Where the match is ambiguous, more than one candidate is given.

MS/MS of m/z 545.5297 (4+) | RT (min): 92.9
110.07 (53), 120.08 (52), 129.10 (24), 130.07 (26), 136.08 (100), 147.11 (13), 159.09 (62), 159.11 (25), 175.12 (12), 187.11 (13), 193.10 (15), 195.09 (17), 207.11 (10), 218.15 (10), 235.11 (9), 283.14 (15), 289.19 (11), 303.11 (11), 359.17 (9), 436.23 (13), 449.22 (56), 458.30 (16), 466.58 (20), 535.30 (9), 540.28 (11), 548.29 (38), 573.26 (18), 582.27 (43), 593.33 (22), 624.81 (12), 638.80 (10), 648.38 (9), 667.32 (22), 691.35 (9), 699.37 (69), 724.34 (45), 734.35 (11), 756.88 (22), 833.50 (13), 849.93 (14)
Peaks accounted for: 110.07: Imm-H | 120.08: Imm-F | 136.08: Imm-Y | 159.11: internal SV-CO | 175.12: y1 | 187.11: internal SV | 207.11: internal FS-CO | 235.11: internal FS | 436.23: y3 | 466.58: y12+++ | 535.30: y4 | 593.33: y10++ | 648.38: y5 | 699.37: y12++ | 756.88: y13++ | 833.50: y7 | 849.93: y15++
Putative peptide: LGYFSVDPDSHQGKLVFNR
Estimated confidence: very strong
Alternatives: n/a
Calculated mass: 2178.0858 Da; Precursor mass error: +1.8 ppm; Taxon: Homo sapiens; Residues the ladder does not order: L1-F4, S5-V6, P8-D9, S10-Q12, G13-K14, F17-N18

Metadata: The sample was sourced from Homo sapiens. Experimental condition: material: UPS1 protein standard spike-in; dose: 600 fmol UPS1; method: Q Exactive shotgun LC-MS/MS. Digest: trypsin. Spectra were acquired by HCD fragmentation.